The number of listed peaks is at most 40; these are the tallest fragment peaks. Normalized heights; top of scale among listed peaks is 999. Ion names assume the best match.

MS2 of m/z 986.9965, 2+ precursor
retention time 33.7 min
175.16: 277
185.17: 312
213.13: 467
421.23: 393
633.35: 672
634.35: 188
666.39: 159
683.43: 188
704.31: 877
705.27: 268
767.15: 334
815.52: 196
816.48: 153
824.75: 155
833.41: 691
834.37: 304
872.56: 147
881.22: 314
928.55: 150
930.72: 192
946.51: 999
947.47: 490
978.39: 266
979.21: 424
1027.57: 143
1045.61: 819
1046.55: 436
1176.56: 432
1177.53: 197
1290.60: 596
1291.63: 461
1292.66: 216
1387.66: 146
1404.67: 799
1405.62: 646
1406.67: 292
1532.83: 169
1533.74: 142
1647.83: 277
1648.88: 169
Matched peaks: 946.51 = y8, 704.31 = y6, 1045.61 = y9, 1404.67 = y12, 833.41 = y7, 633.35 = y5, 1405.62 = y12 iso1, 1290.60 = y11, 947.47 = y8 iso1, 213.13 = b2, 1291.63 = y11 iso1, 1046.55 = y9 iso1, 1176.56 = y10, 421.23 = y3, 767.15 = y13(2+), 881.22 = y15(2+), 185.17 = a2, 834.37 = y7 iso1, 175.16 = y1, 1647.83 = y14, 705.27 = y6 iso1, 1177.53 = y10 iso1, 815.52 = y14-18(2+) or y7-18, 930.72 = y16(2+), 634.35 = y5 iso1, 683.43 = b6, 1532.83 = y13, 1648.88 = y14 iso1, 666.39 = b6-17, 824.75 = y14(2+), 928.55 = b8, 1387.66 = y12-17, 1027.57 = b9, 1533.74 = y13 iso1
Peptide call: LVLDKNNMVIEAPDMDR - high, 99%
Mods: none | Elemental formula: C83H141N23O28S2 | Precursor mass error: +1.3 ppm | Intensity explained: 90% | Bond coverage: 14 of 16 | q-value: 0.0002 | Measured neutral mass: 1971.978 Da | Residues the ladder does not order: P13-D14, M15-D16

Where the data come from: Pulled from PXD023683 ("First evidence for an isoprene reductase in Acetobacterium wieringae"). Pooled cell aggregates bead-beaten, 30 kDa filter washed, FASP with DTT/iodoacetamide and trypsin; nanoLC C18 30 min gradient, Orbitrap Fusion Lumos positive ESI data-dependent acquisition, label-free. Sample conditions: organism: enrichment culture (Acetobacterium wieringae and Comamonas sp.); material: cells; medium: H2/bicarbonate minimal medium; treatment: isoprene; time: 10 days. Cleaved with trypsin. Setup: Orbitrap Fusion Lumos, HCD. Fragment masses are of low resolution, good to about 0.5 m/z.